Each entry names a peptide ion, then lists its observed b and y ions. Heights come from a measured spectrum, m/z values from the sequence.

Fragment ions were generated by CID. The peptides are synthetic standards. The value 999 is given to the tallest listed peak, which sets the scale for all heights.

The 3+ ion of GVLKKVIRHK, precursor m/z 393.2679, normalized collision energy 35
(516.345, 999) b9^2+
(511.353, 870) y8^2+
(454.811, 268) y7^2+
(526.371, 238) b5
(157.097, 110) b2
(553.357, 105) y4
(326.716, 103) y5^2+
(440.273, 102) y3
(147.113, 94) y1
(313.223, 70) b6^2+
(270.181, 57) b3
(652.425, 40) y5
(780.520, 31) y6
(894.625, 28) b8
(277.182, 26) y4^2+
(625.440, 15) b6
(284.172, 12) y2
(398.276, 11) b4
(738.524, 8) b7

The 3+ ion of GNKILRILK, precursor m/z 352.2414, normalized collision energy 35
(442.326, 999) y7^2+
(378.279, 877) y6^2+
(454.806, 829) b8^2+
(321.737, 488) y5^2+
(147.113, 224) y1
(398.264, 213) b7^2+
(172.072, 156) b2
(341.722, 135) b6^2+
(265.195, 134) y4^2+
(373.281, 96) y3
(413.251, 72) b4
(642.466, 65) y5
(499.348, 63) y8^2+
(755.550, 55) y6
(260.197, 50) y2
(682.436, 40) b6
(300.167, 38) b3
(529.382, 29) y4
(795.520, 23) b7
(526.335, 15) b5
(187.144, 12) y3^2+
(263.671, 10) b5^2+
(207.129, 8) b4^2+
(908.604, 1) b8

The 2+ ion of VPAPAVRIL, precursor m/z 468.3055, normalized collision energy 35
(402.758, 999) b8^2+
(804.509, 161) b8
(691.425, 85) b7
(245.186, 62) y2
(418.771, 54) y8^2+
(668.445, 39) y6
(346.216, 22) b7^2+
(334.726, 21) y6^2+
(739.482, 16) y7
(268.166, 14) b3
(370.245, 11) y7^2+
(571.393, 9) y5
(197.128, 9) b2
(836.535, 6) y8
(436.255, 6) b5
(401.287, 5) y3
(365.218, 3) b4
(132.102, 2) y1
(500.355, 1) y4
(286.200, 1) y5^2+
(535.324, 1) b6

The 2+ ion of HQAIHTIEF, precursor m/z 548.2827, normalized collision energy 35
(465.743, 999) b8^2+
(801.437, 168) b7
(344.680, 130) b6^2+
(401.222, 121) b7^2+
(587.305, 84) b5
(830.441, 67) y7
(450.246, 57) b4
(688.353, 57) b6
(295.129, 52) y2
(646.320, 47) y5
(266.125, 40) b2
(408.213, 34) y3
(958.499, 31) y8
(930.479, 28) b8
(509.261, 28) y4
(166.086, 24) y1
(294.156, 20) b5^2+
(415.724, 18) y7^2+
(337.162, 14) b3
(479.753, 13) y8^2+
(759.404, 13) y6
(323.663, 2) y5^2+
(380.205, 2) y6^2+

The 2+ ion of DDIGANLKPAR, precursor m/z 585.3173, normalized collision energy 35
(470.290, 999) y9^2+
(343.209, 343) y3
(413.748, 256) y8^2+
(414.217, 256) b8^2+
(826.489, 243) y8
(471.304, 233) y4
(698.431, 180) y6
(699.331, 179) b7
(527.804, 174) y10^2+
(827.426, 101) b8
(472.204, 84) b5
(769.468, 60) y7
(385.238, 59) y7^2+
(344.145, 58) b3
(349.719, 30) y6^2+
(175.119, 26) y1
(401.167, 26) b4
(995.516, 13) b10
(231.061, 11) b2
(939.573, 10) y9
(246.156, 6) y2
(924.479, 4) b9
(292.698, 2) y5^2+
(498.261, 1) b10^2+
(586.247, 1) b6
(584.388, 1) y5
(1054.600, 1) y10

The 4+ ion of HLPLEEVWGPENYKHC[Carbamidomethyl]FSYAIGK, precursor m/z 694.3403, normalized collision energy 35
(885.917, 999) y15^2+
(978.957, 805) y16^2+
(857.406, 771) y14^2+
(857.742, 771) b21^3+
(842.070, 764) y21^3+
(652.974, 646) y16^3+
(818.441, 560) b7
(590.947, 506) y15^3+
(719.372, 392) b6
(571.940, 322) y14^3+
(638.351, 204) y6
(1004.520, 101) b8
(879.765, 100) y22^3+
(251.150, 99) b2
(531.274, 95) b9^2+
(502.764, 86) b8^2+
(590.330, 81) b5
(1061.542, 73) b9
(744.359, 64) y12^2+
(782.875, 63) b13^2+
(644.322, 58) b11^2+
(409.724, 56) b7^2+
(461.287, 54) b4
(796.369, 53) b19^3+
(846.923, 51) b14^2+
(1028.491, 51) y17^2+
(785.419, 47) y7
(687.337, 46) y11^2+
(808.880, 45) y13^2+
(551.319, 44) y5
(388.255, 38) y4
(473.229, 37) y8^2+
(541.758, 35) y9^2+
(809.719, 34) y20^3+
(496.575, 34) y12^3+
(610.637, 31) b15^3+
(539.589, 29) y13^3+
(360.190, 26) b6^2+
(945.450, 26) y8
(1157.533, 24) y19^2+
(295.668, 24) b5^2+
(1082.509, 19) y9
(317.218, 13) y3
(1069.002, 12) b17^2+
(1158.594, 11) b10
(276.163, 10) y5^2+
(231.147, 10) b4^2+
(361.508, 10) y9^3+
(1112.518, 10) b18^2+
(393.213, 10) y7^2+
(701.344, 9) b12^2+
(319.679, 8) y6^2+
(404.206, 7) y10^3+
(995.467, 6) b16^2+
(348.203, 6) b3
(204.134, 5) y2
(1314.621, 4) b22^2+
(1319.144, 3) y22^2+
(1262.602, 3) y21^2+
(1229.568, 3) b20^2+
(1373.667, 2) y11
(1194.049, 2) b19^2+
(1287.637, 2) b11

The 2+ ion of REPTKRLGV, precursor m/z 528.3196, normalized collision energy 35
(770.488, 999) y7
(286.151, 414) b2
(384.727, 365) b6^2+
(899.531, 261) y8
(441.269, 227) b7^2+
(612.346, 211) b5
(881.532, 123) b7
(385.748, 116) y7^2+
(444.293, 97) y4
(484.251, 69) b4
(572.388, 49) y5
(288.192, 46) y3
(673.436, 43) y6
(175.108, 21) y2
(306.677, 19) b5^2+
(242.629, 14) b4^2+
(337.221, 6) y6^2+
(383.204, 5) b3
(938.553, 5) b8
(222.650, 4) y4^2+